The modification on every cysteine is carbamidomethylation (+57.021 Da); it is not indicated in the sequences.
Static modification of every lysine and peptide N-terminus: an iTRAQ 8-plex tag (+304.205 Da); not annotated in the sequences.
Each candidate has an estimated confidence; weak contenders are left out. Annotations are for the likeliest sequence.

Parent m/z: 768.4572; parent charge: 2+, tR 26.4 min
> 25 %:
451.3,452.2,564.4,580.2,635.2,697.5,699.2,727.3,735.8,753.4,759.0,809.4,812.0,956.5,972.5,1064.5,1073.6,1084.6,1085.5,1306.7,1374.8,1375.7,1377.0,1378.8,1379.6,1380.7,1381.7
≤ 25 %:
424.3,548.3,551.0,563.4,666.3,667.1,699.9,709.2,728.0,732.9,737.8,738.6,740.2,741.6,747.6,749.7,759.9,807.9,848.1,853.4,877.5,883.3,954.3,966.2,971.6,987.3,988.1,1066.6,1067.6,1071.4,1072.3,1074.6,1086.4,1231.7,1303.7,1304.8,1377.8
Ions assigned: 451.3 = y1 +K | 564.4 = y2 +L | 809.4 = y5 +SSA | 956.5 = y6 +F | 1084.6 = y7 +Q | 580.2 = b2 +FQ | 727.3 = b3 +F | 972.5 = b6 +SSA | 1085.5 = b7 +L | 424.3 = a1 | 699.2 = a3 | 1067.6 = y7-NH3 or b7-H2O | 1086.4 = b7 M+1
Putative peptide: FQFSSALK [99%]
Mods: only the fixed ones
Precursor error: +1.9 ppm
Bond coverage: 5 of 7
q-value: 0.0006
Taxon: Saccharomyces cerevisiae
Measured neutral mass: 1534.900 Da
Order not shown by the fragments: S4-A6

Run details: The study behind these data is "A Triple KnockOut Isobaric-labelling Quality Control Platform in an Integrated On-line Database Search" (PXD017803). The origin of the sample is Saccharomyces cerevisiae. Yeast digests labelled with TMTpro following the SL-TMT protocol; analysed on Orbitrap Fusion/Fusion Lumos by real-time search SPS-MS3 or high-resolution MS2. Proteolytic enzyme: trypsin. Which fragmentation method? CID. Expect fragment mass errors of up to 0.5 m/z.